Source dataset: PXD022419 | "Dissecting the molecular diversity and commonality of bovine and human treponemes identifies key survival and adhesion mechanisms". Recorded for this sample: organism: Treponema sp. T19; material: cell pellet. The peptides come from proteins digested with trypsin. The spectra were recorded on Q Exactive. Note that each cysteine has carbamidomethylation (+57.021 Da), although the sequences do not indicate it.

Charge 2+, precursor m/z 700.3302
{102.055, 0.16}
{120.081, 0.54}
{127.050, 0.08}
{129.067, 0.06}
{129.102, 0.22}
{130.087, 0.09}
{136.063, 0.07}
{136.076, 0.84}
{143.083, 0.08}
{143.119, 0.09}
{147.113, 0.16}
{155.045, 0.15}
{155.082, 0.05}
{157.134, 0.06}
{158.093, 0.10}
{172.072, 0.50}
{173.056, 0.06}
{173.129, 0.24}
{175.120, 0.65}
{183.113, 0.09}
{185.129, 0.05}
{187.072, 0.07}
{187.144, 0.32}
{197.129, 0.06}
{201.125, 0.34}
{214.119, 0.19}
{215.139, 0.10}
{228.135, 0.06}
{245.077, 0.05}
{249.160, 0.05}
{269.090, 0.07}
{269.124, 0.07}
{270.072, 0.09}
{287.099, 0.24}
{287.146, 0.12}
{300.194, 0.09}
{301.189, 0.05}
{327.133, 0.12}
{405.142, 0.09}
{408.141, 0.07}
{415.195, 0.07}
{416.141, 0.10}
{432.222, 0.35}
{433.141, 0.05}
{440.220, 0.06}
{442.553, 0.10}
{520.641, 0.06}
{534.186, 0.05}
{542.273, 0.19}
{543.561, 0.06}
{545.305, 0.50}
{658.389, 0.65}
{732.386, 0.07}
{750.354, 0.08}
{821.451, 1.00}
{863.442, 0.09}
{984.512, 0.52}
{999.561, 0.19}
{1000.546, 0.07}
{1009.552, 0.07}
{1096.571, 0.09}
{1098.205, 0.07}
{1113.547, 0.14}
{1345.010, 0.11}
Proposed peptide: NGDEYYIIAGER 99%
Modified residues: none; Chemical formula: C61H90N16O22; Share of listed intensity explained: 59%; Cleavages seen: 8 of 11; Protein: ParB-like partition protein (HMPREF9195_00251, A0AA87NSZ4); Residues: 114-125
Fragment annotation: 175.120 = y1, 432.222 = y4, 545.305 = y5, 658.389 = y6, 821.451 = y7, 984.512 = y8, 1113.547 = y9, 172.072 = b2, 287.099 = b3, 416.141 = b4, 158.093 = y1-17, 415.195 = y4-17, 155.045 = b2-17, 269.090 = b3-18, 270.072 = b3-17, 129.067 = internal AG, 157.134 = internal IA-28, 173.056 = internal GD, 185.129 = internal IA, 187.072 = internal GE, 245.077 = internal DE, 327.133 = internal YY, 408.141 = internal DEY, 440.220 = internal YYI, 102.055 = immonium E, 136.076 = immonium Y